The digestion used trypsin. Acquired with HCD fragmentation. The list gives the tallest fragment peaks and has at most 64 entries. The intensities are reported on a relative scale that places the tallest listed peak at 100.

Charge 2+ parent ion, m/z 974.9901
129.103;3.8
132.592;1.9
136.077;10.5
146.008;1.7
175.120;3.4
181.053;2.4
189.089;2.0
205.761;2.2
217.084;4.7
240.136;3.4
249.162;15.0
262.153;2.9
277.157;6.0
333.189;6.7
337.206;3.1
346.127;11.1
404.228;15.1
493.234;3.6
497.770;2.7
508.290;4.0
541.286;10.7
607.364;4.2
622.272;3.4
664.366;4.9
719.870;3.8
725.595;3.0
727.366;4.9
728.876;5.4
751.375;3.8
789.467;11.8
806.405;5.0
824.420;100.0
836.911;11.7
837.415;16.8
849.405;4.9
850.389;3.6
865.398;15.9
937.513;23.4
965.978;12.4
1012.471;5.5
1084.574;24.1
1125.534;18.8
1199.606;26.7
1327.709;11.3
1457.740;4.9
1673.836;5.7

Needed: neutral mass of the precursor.
Evaluating 2 × (m/z − 1.00728) gives 1947.966 Da.

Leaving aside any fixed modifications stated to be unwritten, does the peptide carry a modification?
The answer is no.

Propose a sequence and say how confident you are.
* YLSEEKDFLPWHAASR [99%]

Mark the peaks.
136.077 is imm. Y, 175.120 is y1, 189.089 is internal SE-CO, 217.084 is internal SE, 249.162 is a2, 262.153 is y2, 277.157 is b2, 333.189 is y3, 346.127 is internal SEE, 404.228 is y4, 493.234 is b4, 541.286 is y5, 622.272 is b5, 719.870 is y12-H2O^2+, 727.366 is y6, 728.876 is y12^2+, 806.405 is y7-H2O, 824.420 is y7, 836.911 is y14^2+, 837.415 is y14^2+ isotope, 865.398 is b7, 937.513 is y8, 965.978 is precursor-H2O^2+, 1012.471 is b8, 1084.574 is y9, 1199.606 is y10, 1327.709 is y11

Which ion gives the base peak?
The peak at m/z 824.420 belongs to y7, i.e. the last 7 residues (PWHAASR), charge 1+.

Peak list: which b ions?
b2, b4, b5, b7 and b8.